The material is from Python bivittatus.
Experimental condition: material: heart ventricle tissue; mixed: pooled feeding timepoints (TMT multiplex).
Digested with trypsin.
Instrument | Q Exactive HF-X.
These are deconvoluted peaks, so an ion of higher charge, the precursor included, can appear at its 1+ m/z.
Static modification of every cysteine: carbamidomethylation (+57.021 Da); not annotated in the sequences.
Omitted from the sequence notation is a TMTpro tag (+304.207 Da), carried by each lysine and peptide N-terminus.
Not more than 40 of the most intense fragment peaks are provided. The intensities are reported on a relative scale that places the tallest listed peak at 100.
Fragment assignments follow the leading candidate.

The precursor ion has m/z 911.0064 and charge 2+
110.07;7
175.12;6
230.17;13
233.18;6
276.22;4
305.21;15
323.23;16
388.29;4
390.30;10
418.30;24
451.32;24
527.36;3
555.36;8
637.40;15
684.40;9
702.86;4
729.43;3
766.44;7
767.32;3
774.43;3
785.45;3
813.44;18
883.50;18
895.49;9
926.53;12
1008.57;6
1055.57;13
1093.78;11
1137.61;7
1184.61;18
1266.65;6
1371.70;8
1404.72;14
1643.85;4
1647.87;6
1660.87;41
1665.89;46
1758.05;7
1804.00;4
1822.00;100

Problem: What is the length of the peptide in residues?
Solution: It contains 9 residues.

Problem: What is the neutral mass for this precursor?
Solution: Result 1819.998 Da; calc: (m/z − 1.00728) × 2.

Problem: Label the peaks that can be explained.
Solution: immonium H at 110.07, cleaved tag at 305.21, a1 at 390.30, b1 at 418.30, y1 at 451.32, a2 at 527.36, b2 at 555.36, y2 at 637.40, b3 at 684.40, y3 at 766.44, a4 at 785.45, b4 at 813.44, y4 at 895.49, b5 at 926.53, y5 at 1008.57, b6 at 1055.57, y6 at 1137.61, b7 at 1184.61, y7 at 1266.65

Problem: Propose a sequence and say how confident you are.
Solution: LHEEIEEWK
Estimated probability: 99%

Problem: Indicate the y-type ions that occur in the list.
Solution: y1, y2, y3, y4, y5, y6 and y7.

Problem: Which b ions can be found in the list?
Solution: b1, b2, b3, b4, b5, b6 and b7.

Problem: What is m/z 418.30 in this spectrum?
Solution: Peak at m/z 418.30, assigned b1: the first residue (L), charge 1+.

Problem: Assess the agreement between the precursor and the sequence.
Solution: The m/z should be 911.0055 in theory, so the error is +0.9 ppm.